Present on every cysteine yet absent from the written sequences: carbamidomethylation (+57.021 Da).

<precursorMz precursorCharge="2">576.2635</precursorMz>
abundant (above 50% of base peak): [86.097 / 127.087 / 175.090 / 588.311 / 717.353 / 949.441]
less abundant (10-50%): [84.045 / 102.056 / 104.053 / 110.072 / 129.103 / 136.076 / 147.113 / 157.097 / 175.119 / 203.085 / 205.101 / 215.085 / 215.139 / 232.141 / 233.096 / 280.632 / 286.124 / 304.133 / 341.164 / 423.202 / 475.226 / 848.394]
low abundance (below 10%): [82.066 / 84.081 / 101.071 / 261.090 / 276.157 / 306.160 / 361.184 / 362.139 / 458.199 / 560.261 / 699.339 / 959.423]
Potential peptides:
  AMTMEINEGR, probability 0.99
Modified residues: none
Molecular formula: C45H78N14O17S2
Precursor mass error: +1.2 ppm
Matched intensity: 69%
Backbone bonds with an ion: 8 of 9
Observed mass: 1150.512 Da
Order taken from the database: A1-M2
Fragment ions: 717.353 -> y6, 175.090 -> a2, 949.441 -> y8, 86.097 -> Imm-L/I, 588.311 -> y5, 203.085 -> b2, 848.394 -> y7, 475.226 -> y4, 205.101 -> int(MT-28), 104.053 -> Imm-M, 232.141 -> y2, 233.096 -> int(MT), 304.133 -> b3, 175.119 -> y1, 84.045 -> Imm-E-18, 286.124 -> b3-18, 102.056 -> Imm-E, 215.085 -> int(MT-18), 362.139 -> int(TME), 361.184 -> y3, 458.199 -> y4-17, 699.339 -> y6-18, 261.090 -> int(ME)

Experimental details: Digestion protease: trypsin. The fragmentation method was HCD.